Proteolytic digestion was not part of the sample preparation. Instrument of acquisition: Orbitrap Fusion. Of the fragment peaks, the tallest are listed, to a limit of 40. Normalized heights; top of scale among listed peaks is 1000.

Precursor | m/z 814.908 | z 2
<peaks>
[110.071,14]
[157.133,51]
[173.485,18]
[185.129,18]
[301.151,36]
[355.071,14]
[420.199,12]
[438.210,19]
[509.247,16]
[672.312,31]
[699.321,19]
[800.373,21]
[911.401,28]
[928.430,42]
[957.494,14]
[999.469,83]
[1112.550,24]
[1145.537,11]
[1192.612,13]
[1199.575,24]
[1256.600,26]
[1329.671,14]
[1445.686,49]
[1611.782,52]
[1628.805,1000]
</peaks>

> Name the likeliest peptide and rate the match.
AISTGSLAQQYAHPNA (0.99)

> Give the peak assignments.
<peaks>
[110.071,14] imm H
[157.133,51] a2
[173.485,18] n/a
[185.129,18] b2
[301.151,36] y3
[355.071,14] n/a
[420.199,12] y4-H2O
[438.210,19] y4
[509.247,16] y5
[672.312,31] y6
[699.321,19] n/a
[800.373,21] y7
[911.401,28] y8-NH3
[928.430,42] y8
[957.494,14] b10
[999.469,83] y9
[1112.550,24] y10
[1145.537,11] n/a
[1192.612,13] n/a
[1199.575,24] y11
[1256.600,26] y12
[1329.671,14] n/a
[1445.686,49] n/a
[1611.782,52] n/a
[1628.805,1000] prec
</peaks>

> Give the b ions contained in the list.
b2 and b10.

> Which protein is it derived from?
Ataxin-2 (ATXN2, Q99700), residues 1123 to 1138.